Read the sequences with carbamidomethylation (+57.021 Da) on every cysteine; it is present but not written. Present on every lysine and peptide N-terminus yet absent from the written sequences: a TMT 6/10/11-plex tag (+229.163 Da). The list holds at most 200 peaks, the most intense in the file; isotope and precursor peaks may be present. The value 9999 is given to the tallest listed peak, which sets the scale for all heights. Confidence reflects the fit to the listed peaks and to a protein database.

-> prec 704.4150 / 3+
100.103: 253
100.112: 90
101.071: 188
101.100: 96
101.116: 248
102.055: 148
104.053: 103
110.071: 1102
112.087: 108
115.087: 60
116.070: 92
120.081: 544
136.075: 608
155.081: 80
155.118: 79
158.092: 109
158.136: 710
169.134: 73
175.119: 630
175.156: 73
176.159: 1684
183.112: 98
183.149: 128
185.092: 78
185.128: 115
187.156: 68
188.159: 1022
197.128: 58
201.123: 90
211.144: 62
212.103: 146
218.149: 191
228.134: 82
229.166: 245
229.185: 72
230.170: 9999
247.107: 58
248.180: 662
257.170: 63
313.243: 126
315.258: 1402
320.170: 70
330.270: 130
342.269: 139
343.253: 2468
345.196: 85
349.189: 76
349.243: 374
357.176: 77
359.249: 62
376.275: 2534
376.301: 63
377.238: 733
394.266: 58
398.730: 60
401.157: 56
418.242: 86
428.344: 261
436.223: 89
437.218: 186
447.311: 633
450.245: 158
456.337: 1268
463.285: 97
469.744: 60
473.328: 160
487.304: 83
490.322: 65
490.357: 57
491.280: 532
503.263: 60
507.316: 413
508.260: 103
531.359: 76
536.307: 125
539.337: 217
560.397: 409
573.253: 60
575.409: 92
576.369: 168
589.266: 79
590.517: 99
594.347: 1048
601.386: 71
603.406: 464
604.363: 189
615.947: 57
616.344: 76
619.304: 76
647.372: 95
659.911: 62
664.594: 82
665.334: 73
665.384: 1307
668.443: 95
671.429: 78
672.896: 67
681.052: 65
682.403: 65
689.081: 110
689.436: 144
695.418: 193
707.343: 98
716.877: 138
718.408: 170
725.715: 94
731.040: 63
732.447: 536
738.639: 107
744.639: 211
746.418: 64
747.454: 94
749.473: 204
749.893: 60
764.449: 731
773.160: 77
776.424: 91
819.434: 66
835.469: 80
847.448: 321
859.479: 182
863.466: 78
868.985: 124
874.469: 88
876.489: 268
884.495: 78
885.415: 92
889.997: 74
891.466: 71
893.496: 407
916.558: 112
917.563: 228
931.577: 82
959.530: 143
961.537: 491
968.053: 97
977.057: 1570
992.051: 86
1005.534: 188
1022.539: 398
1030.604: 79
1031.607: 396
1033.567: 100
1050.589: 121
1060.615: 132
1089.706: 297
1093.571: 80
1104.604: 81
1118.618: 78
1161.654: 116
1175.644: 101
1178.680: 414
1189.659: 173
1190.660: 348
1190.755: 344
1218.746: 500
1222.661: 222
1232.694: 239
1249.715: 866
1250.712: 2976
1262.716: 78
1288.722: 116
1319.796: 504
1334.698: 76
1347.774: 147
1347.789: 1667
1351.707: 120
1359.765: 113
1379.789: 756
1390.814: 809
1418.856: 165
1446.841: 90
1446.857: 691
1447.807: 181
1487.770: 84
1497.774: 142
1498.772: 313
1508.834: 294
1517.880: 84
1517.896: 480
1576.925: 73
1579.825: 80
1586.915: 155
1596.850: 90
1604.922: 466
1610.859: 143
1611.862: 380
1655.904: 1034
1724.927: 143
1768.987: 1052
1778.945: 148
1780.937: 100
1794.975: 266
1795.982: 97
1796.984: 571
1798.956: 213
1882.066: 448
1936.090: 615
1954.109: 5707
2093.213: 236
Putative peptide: IIFEKEEVASMK, confident
Mods: only the fixed ones
Molecular formula: C88[13C]12H166N17[15N]3O26S
Error: -4.0 ppm
Bonds covered: 11 of 11
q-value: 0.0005
Taxon: Nematostella vectensis
Observed mass: 2110.223 Da
Peaks accounted for:
m/z 230.170: cleaved tag
m/z 376.275: y1
m/z 343.253: b1
m/z 1347.789: b7
m/z 315.258: a1
m/z 665.384: y4
m/z 456.337: b2
m/z 1768.987: y11
m/z 594.347: y3
m/z 1655.904: y10
m/z 1379.789: y8
m/z 764.449: y5
m/z 1446.857: b8
m/z 120.081: Imm-F
m/z 732.447: b4
m/z 1319.796: a7
m/z 1218.746: b6
m/z 1517.896: b9
m/z 1604.922: b10
m/z 603.406: b3
m/z 507.316: y2
m/z 893.496: y6
m/z 1022.539: y7
m/z 1190.755: a6
m/z 1089.706: b5
m/z 1508.834: y9
m/z 876.489: y11-NH3 2+
m/z 428.344: a2
m/z 859.479: b11-H2O 2+
m/z 1418.856: a8
m/z 1586.915: b10-H2O
m/z 102.055: Imm-E
m/z 104.053: Imm-M
m/z 647.372: y4-H2O
m/z 747.454: internal IFEK
m/z 575.409: a3
m/z 1576.925: a10
m/z 359.249: y1-NH3
m/z 503.263: y7-NH3 2+

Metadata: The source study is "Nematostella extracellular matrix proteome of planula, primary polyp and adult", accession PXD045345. The sample analysed here came from Nematostella vectensis. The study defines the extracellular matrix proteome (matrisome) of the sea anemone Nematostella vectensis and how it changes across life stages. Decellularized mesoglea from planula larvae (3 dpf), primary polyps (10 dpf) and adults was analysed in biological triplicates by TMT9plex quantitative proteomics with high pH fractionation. Sample conditions: material: decellularized mesoglea (extracellular matrix). Digestion enzyme: trypsin. Instrument used: Q Exactive.